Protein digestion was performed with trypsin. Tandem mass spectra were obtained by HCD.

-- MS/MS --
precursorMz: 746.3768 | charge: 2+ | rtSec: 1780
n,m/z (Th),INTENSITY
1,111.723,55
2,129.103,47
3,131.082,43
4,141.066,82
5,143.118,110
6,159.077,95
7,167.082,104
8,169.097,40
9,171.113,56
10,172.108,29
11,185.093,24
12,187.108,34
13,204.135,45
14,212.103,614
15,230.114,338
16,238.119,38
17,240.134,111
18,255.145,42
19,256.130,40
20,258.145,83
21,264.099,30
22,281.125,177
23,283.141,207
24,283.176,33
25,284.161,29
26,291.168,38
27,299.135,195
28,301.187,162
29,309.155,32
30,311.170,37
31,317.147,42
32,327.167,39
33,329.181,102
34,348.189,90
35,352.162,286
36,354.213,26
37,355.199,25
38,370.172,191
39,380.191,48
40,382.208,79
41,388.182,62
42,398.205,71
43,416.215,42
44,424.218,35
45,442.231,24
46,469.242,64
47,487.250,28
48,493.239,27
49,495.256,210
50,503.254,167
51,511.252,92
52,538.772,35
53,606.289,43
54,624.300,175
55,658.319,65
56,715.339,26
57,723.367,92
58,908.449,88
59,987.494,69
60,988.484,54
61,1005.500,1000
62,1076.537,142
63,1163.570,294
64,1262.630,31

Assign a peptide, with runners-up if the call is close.
ASAVSAPGQVEFGSGK
Estimated confidence: 0.99

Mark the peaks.
y1-H2O = 129.103, a2 = 131.082, b2-H2O = 141.066, internal AV-CO = 143.118, b2 = 159.077, internal AP = 169.097, internal AV = 171.113, y2-NH3 = 187.108, y2 = 204.135, b3-H2O = 212.103, b3 = 230.114, internal SAP-H2O = 238.119, internal SAV-H2O = 240.134, internal SAP = 256.130, internal SAV = 258.145, internal PGQ = 283.141, y3 = 291.168, a4 = 301.187, b4-H2O = 311.170, b4 = 329.181, y4 = 348.189, internal VSAP = 355.199, internal PGQV = 382.208, b5-H2O = 398.205, b5 = 416.215, b6-H2O = 469.242, b6 = 487.250, y5 = 495.256, y10++ = 503.254, internal PGQVE = 511.252, y11++ = 538.772, y6-H2O = 606.289, y6 = 624.300, internal PGQVEF = 658.319, y7 = 723.367, y9 = 908.449, y10-H2O = 987.494, y10 = 1005.500, y11 = 1076.537, y12 = 1163.570, y13 = 1262.630